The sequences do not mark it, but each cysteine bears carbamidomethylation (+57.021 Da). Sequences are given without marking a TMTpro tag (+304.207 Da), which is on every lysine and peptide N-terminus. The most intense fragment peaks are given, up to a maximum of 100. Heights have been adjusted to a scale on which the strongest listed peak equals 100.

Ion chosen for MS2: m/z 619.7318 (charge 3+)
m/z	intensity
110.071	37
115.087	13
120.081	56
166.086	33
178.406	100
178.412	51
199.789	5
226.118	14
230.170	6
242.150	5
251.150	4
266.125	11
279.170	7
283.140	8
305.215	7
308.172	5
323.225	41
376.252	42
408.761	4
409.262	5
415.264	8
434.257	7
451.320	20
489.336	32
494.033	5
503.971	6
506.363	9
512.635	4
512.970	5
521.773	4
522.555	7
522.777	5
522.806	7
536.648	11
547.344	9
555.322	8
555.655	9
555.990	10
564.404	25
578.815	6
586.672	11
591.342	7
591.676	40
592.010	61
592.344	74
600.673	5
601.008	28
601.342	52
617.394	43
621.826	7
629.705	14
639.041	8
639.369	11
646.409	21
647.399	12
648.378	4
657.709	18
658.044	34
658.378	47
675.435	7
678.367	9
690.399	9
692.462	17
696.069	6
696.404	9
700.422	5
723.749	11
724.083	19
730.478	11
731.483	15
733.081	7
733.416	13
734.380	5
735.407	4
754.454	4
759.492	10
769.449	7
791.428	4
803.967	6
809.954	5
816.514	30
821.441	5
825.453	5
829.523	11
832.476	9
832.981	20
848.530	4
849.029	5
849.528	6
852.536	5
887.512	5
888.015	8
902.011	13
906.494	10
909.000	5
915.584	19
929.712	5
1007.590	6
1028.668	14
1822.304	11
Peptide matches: {"EIVIGVLHQLK": 0.99}
Modified residues: only the fixed ones
Molecular formula: C74[13C]14H151N17[15N]4O21
Calculated mass: 1856.1744 Da
Error: -0.5 ppm
Intensity explained: 17%
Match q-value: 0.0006
Protein's organism: Homo sapiens
Observed mass: 1856.174 Da
Residues the ladder does not order: none
Assignments:
mz,ion
451.320,y1 +K
564.404,y2 +L
692.462,y3 +Q
829.523,y4 +H
415.264,y4 2+
434.257,b1 +E
547.344,b2 +I
646.409,b3 +V
759.492,b4 +I
816.514,b5 +G
915.584,b6 +V
1028.668,b7 +L
647.399,b9 2+ +HQ
675.435,y3-NH3
110.071,imm(H)
305.215,whole tag

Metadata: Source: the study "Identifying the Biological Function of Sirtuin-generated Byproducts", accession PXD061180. This sample is of Homo sapiens origin. Protein cleavage by trypsin. Instrument used: Orbitrap Fusion Lumos. Fragmentation used: HCD.